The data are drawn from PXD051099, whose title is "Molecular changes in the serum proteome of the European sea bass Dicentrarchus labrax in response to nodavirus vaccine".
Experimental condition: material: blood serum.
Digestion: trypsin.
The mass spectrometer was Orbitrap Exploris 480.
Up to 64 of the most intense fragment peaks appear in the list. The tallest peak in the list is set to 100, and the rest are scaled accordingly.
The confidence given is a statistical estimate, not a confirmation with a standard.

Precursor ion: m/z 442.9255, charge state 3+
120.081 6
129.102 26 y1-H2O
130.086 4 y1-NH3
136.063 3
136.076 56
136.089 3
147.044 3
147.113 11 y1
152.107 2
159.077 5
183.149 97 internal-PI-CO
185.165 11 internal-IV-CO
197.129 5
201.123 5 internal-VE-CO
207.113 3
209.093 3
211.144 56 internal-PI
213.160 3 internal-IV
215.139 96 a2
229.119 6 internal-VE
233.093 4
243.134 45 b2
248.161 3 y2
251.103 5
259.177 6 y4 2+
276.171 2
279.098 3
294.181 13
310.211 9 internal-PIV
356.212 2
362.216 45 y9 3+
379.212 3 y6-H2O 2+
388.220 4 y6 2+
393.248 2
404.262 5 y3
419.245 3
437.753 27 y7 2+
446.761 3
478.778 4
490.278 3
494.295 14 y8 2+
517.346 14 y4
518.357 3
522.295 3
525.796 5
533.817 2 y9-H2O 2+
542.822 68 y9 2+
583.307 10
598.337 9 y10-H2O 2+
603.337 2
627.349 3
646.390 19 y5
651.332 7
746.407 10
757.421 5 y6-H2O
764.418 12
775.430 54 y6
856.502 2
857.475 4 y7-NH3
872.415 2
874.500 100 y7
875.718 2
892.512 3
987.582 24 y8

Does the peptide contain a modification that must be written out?
No modification to report.

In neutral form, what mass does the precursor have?
1325.755 Da, found by subtracting 1.00728 from the m/z and multiplying the difference by 3.

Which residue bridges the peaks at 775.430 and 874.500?
Delta = 99.070; match: valine (V) (residue mass 99.068).

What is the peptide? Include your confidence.
LEPIVEELRTK
Estimated confidence: 99%
Looks chimeric with: YDASKIEVEFK, 3+, precursor 443.56. Ions: b2 = 279.098 | y2 = 294.181 | y4 = 522.295 | y5 = 651.332 | y6 = 764.418 | y7 = 892.512